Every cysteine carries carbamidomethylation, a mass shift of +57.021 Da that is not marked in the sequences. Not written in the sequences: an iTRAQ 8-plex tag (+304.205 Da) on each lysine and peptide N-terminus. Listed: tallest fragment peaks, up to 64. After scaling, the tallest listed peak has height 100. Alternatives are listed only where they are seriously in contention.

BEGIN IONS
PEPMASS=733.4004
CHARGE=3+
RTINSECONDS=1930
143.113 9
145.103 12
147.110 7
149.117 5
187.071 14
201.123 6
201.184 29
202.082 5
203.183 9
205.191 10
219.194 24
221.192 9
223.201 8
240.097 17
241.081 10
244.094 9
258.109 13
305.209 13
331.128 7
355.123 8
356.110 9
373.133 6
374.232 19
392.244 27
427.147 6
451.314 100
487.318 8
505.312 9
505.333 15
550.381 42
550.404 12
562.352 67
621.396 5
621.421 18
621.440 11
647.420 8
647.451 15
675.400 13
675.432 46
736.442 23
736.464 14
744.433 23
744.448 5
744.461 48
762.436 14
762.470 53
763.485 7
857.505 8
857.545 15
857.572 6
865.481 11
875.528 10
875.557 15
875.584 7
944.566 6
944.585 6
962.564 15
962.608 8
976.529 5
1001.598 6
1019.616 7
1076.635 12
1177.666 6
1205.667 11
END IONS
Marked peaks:
- y1 +K, 451.314
- y2 +V, 550.381
- y3 +A, 621.421
- y4 +D, 736.442
- y5 +E, 865.481
- b1 +S, 392.244
- b2 +L, 505.333
- b3 +G, 562.352
- b4 +L, 675.432
- b5 +S, 762.470
- b6 +L, 875.557
- b7 +S, 962.564
- b8 +G, 1019.616
- b9 +G, 1076.635
- b10 +E, 1205.667
- y6-NH3, 976.529
- b2-H2O, 487.318
- b5-H2O, 744.461
- b6-H2O, 857.545
- b7-H2O, 944.566
- b8-H2O, 1001.598
- a10, 1177.666
- int. GE, 187.071
- int. LS, 201.123
- int. SGG, 202.082
- int. EQ-H2O, 240.097
- int. GGE, 244.094
- int. EQ, 258.109
- int. QED-H2O, 355.123
- int. QED, 373.133
- whole tag, 305.209
Ranking:
#1 SLGLSLSGGEQEDAVK	99%
Modifications: only the fixed ones; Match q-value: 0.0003

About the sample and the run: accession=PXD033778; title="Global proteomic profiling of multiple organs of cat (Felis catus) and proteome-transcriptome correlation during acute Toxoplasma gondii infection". The sample derives from Felis catus. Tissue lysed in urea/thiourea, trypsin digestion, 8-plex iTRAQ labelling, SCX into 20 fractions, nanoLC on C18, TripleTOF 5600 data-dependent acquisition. The sample: time: 7 days post-infection. Peptides were generated by digestion with trypsin. MS/MS acquired on TripleTOF 5600.